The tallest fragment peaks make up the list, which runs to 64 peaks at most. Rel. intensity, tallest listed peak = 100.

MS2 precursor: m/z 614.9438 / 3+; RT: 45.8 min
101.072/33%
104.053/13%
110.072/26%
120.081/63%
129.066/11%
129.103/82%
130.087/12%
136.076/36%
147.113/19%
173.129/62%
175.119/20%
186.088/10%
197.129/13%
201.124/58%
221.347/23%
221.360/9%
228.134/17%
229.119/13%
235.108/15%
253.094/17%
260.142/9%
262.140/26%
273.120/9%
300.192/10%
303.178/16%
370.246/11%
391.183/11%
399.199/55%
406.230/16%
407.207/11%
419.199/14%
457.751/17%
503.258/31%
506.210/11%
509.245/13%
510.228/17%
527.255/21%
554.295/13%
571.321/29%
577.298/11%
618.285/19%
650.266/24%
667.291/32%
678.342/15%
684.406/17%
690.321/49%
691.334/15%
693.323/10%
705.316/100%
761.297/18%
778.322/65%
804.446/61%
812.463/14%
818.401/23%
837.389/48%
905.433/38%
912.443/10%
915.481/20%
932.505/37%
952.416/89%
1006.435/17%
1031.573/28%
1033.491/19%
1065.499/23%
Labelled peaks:
- y1, 147.113
- y2, 262.140
- y3, 399.199
- y4, 527.255
- y5, 690.321
- y6, 837.389
- y6^2, 419.199
- y7, 952.416
- y8, 1065.499
- b2, 260.142
- b3, 391.183
- b4, 506.210
- b6, 650.266
- b7, 778.322
- b9, 1006.435
- y1-H2O, 129.103
- y1-NH3, 130.087
- y4-H2O, 509.245
- y4-NH3, 510.228
- b7-NH3, 761.297
- internal GQ, 186.088
- internal ID-CO, 201.124
- internal ID, 229.119
- internal HD, 253.094
- internal SGQ, 273.120
- Q immonium, 101.072
- M immonium, 104.053
- H immonium, 110.072
- F immonium, 120.081
- Y immonium, 136.076
Proposed peptides:
#1 KMMDSGQIDFYQHDK (99%)
Formula: C79H119N21O26S2
Calculated mass: 1841.8077 Da
Error: +1.0 ppm
Bonds covered: 12 of 14
From protein: Glucocorticoid modulatory element-binding protein 1 (GMEB1, Q9Y692)
Organism: Homo sapiens
Measured neutral mass: 1841.810 Da

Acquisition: The sample comes from Homo sapiens. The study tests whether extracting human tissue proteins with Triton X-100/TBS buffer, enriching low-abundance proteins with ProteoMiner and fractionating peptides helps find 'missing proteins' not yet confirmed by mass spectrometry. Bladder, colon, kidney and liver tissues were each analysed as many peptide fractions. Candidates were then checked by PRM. Proteins were subjected to digestion with trypsin. Fragmentation was carried out by HCD.